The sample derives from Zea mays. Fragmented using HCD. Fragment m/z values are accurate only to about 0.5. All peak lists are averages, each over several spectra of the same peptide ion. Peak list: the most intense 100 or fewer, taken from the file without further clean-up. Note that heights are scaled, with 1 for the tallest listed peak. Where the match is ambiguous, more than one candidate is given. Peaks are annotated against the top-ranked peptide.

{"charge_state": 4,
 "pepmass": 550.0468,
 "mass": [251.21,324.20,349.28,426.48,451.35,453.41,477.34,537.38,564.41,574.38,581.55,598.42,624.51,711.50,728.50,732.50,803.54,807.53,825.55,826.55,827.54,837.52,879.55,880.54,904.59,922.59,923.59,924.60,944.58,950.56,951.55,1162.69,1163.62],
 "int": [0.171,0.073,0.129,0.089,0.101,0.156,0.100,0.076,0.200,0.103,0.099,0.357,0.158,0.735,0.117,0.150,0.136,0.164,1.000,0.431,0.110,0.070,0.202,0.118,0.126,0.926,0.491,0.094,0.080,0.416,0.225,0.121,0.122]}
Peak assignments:
y3+: 349.28
b5+: 598.42
y11++: 624.51
b6+: 711.50
y6+: 728.50
y7-H2O+: 807.53
y7+: 825.55
y7+ 13C: 826.55
b8+: 879.55
b8+ 13C: 880.54
y8-H2O+: 904.59
y8+: 922.59
y8+ 13C: 923.59
b9+: 950.56
b9+ 13C: 951.55
b11+: 1162.69
Rank 1: FAELHLPAAPDLPPELHTTK
Confidence: 90%
Molecular formula: C102H157N25O29
Monoisotopic mass: 2196.1579 Da
Matched intensity: 75%
Backbone bonds with an ion: 9 of 19
Stretches of unproven order: F1-H5, P7-A8, P10-D11, E15-H17, T18-K20